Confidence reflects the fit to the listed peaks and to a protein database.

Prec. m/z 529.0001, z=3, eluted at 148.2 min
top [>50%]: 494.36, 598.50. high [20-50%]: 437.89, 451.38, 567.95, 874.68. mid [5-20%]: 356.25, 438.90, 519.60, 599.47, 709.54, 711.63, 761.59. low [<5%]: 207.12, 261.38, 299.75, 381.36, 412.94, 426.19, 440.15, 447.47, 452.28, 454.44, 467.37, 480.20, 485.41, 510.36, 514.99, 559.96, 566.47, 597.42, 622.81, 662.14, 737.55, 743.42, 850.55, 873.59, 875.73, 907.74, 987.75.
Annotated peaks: 451.38 (y1) | 598.50 (y2) | 299.75 (y2++) | 711.63 (y3) | 356.25 (y3++) | 412.94 (y4++) | 761.59 (b4) | 381.36 (b4++) | 874.68 (b5) | 437.89 (b5++) | 987.75 (b6) | 494.36 (b6++) | 519.60 (a2) | 452.28 (y1 isotope) | 599.47 (y2 isotope) | 875.73 (b5 isotope)
Call: (tmtpro)-EIDVLIFK(tmtpro)
Probability: 99%
Other contenders: -
Formula: C63[13C]14H127N11[15N]4O19
Precursor error: +0.1 ppm
Share of listed intensity explained: 82%
Cleavages seen: 4 of 7
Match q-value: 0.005
Organism: Homo sapiens
Residues the ladder does not order: E1-V4

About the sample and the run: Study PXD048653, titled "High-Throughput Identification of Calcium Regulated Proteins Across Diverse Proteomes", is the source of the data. The biological source of the sample is Homo sapiens. Recorded for this sample: strain: HEK293T; material: cell lysate, soluble fraction after heating; treatment: thermal gradient 42-62 °C (PISA). The protease here was trypsin. The mass spectrometer used was Orbitrap Eclipse, with CID as the fragmentation method. Fragment tolerance: 0.5 m/z.